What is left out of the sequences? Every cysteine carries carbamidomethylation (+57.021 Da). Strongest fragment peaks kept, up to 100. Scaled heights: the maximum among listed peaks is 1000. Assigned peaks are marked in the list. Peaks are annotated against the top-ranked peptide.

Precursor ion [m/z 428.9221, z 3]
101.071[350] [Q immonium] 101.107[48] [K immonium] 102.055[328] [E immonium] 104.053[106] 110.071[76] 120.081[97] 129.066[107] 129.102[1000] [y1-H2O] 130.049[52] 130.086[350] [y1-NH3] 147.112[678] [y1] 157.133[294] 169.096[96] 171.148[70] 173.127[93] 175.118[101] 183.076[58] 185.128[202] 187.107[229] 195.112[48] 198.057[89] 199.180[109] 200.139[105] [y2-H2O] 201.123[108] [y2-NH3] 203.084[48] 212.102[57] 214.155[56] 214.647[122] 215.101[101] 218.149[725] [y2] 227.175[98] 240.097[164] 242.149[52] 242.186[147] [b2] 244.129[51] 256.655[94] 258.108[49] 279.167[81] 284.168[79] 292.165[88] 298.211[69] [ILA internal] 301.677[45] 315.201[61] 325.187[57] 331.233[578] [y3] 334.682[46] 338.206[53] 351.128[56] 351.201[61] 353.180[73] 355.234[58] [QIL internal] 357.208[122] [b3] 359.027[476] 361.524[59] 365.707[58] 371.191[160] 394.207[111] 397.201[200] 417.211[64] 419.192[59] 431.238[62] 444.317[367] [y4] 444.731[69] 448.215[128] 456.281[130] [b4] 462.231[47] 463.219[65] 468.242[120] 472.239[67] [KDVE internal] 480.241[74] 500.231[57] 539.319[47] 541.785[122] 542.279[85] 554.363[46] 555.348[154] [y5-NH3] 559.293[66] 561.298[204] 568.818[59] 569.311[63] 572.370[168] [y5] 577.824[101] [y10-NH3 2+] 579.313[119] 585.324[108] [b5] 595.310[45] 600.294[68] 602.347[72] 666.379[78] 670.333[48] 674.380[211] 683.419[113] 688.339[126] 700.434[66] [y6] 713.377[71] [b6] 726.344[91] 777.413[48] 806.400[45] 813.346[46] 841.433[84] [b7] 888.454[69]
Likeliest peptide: LKDVEQQILAK
Estimated probability: 99%
Error: -0.3 ppm
Intensity explained: 46%
Protein match: J domain-containing protein (AXG93_4360s1070, A0A176W3W5)
Residues: 297-307
Taxon: Marchantia polymorpha

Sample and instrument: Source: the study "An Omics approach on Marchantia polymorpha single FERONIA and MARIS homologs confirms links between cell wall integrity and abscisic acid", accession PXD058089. Taxonomy: Marchantia polymorpha. Conditions of this sample: run type: fraction series; material: thallus with rhizoids; pooled conditions: Tak-1, Tak-2, Mpfer-1, Mpmri-1; extract: strong cation exchange fractionation; fraction: SCX fraction 8. Digestion enzyme: trypsin. Note that the data were acquired on Q Exactive Plus with HCD fragmentation.